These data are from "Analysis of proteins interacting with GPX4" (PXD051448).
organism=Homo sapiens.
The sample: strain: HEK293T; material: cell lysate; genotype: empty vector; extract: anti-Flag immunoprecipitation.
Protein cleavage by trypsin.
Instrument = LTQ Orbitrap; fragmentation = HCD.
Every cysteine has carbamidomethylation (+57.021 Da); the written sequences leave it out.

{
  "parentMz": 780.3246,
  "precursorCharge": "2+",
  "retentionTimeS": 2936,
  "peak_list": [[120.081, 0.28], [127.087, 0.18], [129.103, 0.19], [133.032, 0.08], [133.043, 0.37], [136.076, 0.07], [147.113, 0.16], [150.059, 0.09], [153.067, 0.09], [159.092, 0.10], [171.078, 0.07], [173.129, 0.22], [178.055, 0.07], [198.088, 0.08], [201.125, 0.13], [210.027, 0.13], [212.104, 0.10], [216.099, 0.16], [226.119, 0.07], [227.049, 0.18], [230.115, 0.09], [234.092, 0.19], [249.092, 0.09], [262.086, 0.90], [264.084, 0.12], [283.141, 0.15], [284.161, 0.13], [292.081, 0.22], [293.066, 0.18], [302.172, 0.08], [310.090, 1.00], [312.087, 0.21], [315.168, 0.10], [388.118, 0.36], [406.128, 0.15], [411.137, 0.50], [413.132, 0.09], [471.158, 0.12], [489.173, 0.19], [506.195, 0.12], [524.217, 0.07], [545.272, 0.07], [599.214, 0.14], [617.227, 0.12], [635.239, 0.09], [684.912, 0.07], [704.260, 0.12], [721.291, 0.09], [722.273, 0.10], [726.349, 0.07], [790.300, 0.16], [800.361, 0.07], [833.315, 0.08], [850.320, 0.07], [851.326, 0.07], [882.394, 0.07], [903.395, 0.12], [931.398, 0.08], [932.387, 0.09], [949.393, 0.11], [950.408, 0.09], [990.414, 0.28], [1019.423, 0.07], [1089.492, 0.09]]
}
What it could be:
  EEM[Oxidation]TQSQVSITCM: 99%
Precursor mass error: +2.1 ppm
Matched intensity: 40%
Backbone bonds with an ion: 9 of 12
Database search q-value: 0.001
Residues whose order the peaks leave open: E1-M3, T4-Q5
Fragment annotation:
133.043 → C(cam) immonium
150.059 → y1
284.161 → internal SIT-H2O
292.081 → y2-H2O
302.172 → internal SIT
310.090 → y2
315.168 → internal SQV
388.118 → b3-H2O
406.128 → b3
411.137 → y3
489.173 → b4-H2O
506.195 → internal EM[Oxidation]TQ
524.217 → y4
617.227 → b5-H2O
635.239 → b5
704.260 → b6-H2O
722.273 → b6
850.320 → b7
851.326 → b7 13C
949.393 → b8